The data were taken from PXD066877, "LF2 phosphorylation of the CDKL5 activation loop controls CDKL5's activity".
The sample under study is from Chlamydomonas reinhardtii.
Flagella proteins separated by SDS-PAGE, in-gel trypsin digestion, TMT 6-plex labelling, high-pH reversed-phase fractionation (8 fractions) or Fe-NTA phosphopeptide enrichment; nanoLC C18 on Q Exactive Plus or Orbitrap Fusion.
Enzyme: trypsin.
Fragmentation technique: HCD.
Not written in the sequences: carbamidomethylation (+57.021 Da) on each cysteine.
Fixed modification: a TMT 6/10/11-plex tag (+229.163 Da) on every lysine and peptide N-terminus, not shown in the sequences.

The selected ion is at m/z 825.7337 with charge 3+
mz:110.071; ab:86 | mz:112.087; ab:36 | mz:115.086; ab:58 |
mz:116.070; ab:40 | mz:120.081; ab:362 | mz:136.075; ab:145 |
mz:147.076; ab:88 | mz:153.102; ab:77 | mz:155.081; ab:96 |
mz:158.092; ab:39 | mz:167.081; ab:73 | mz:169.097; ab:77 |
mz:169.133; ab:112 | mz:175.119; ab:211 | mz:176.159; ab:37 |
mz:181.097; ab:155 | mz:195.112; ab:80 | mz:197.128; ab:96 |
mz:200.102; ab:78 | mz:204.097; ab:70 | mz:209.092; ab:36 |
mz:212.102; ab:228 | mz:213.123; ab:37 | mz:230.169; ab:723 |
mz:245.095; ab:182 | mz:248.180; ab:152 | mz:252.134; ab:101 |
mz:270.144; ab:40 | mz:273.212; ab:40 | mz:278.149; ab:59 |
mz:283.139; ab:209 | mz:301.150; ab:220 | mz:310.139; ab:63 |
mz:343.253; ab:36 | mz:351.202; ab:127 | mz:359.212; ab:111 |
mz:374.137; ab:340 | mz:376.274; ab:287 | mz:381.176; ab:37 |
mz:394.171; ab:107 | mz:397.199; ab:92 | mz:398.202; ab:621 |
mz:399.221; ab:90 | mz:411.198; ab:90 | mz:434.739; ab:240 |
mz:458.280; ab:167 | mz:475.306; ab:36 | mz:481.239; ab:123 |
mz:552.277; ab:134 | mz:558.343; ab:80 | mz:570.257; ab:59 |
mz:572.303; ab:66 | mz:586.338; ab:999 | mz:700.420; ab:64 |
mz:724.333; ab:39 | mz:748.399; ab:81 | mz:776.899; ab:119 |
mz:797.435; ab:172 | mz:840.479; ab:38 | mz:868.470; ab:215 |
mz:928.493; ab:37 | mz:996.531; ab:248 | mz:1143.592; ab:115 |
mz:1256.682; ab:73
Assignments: y1 147.076, y2 204.097, y3 301.150, y4 398.202, b1 359.212, b2 458.280, b3 586.338, b5 797.435, b6 868.470, b7 996.531, b8 1143.592, b9 1256.682, y3-H2O 283.139, y4-NH3 381.176, y5-H3PO4 481.239, y6-H3PO4 552.277, y8-H3PO4 748.399, a3 558.343, a6 840.479, internal-PG 155.081, internal-PV-CO 169.133, internal-PP 195.112, internal-PV 197.128, internal-AQ 200.102, internal-PN 212.102, internal-PM(+15.99) 245.095, internal-PPG 252.134, internal-PM(+15.99)E 374.137, internal-QPNA 411.198, internal-PM(+15.99)EPV 570.257, imm. F 120.081, cleaved tag 230.169
Call: EVQPNAQFLPM(+15.99)EPVAT(+79.97)PPGQ
Confidence in the match: 99%
Modifications: oxidation on M11 and phosphorylation on T16; Theoretical neutral mass: 2474.1756 Da; Mass error: +1.5 ppm; Backbone bonds with an ion: 12 of 19; Source protein: Uncharacterized protein (CHLRE_17g706600v5, A0A2K3CPA4); Taxon: Chlamydomonas reinhardtii; Precursor neutral mass: 2474.179 Da; Stretches of unproven order: P4-N5, P10-T16